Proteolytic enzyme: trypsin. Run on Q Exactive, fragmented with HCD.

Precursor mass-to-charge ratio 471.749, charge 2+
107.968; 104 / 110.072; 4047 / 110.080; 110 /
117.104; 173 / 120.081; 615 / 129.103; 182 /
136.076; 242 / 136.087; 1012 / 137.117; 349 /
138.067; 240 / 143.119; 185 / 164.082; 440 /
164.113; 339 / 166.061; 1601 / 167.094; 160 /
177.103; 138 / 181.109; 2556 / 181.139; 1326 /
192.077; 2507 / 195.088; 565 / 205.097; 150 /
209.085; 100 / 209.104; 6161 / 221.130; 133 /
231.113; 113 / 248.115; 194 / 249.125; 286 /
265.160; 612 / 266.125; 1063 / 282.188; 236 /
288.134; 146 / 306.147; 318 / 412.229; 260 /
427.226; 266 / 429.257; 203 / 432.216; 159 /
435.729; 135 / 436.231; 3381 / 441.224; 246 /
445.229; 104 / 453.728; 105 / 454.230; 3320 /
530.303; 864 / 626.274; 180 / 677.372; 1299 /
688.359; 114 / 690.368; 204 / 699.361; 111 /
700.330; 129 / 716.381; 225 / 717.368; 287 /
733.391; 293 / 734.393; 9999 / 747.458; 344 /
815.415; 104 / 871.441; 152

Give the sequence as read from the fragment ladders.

The precursor has m/z 471.749 and charge 2+, which gives a neutral mass of 941.483 Da.

From the C-terminus, the y series, with water plus one proton (19.018) as its origin:
y1 181.139: +162.121 = R(+6.02)
y2 282.188: +101.049 = T
y3 429.257: +147.069 = F
y4 530.303: +101.046 = T
y5 677.372: +147.069 = F
y6 734.393: +57.021 = G
Taking the last y ion from MH+ leaves 208.10 = a gap (could be A + H, in either order)

Start at 1.007 (a proton) and follow the b series from the N-terminus:
b2 209.104: +208.097 = a gap (could be A + H, in either order)
b3 266.125: +57.021 = G

Together the steps give [208.097]GFTFTR(+6), with each open stretch written as its mass.

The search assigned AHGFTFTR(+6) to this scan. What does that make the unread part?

208.097: AH, 208.096 by calculation
The whole peptide comes to 941.481 Da, against 941.483 measured.

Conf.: 0.99
Fragment ions:
110.072: H immonium
120.081: F immonium
164.113: y1-NH3
167.094: int HG-CO
177.103: int GF-CO
181.109: a2
181.139: y1
195.088: int HG
205.097: int GF
209.104: b2
221.130: int FT-CO
231.113: int FT-H2O
248.115: b3-H2O
249.125: int FT
265.160: y2-NH3
266.125: b3
282.188: y2
288.134: int GFT-H2O
306.147: int GFT
412.229: y3-NH3
427.226: y7-H2O++
429.257: y3
436.231: y7++
530.303: y4
677.372: y5
716.381: y6-H2O
717.368: y6-NH3
734.393: y6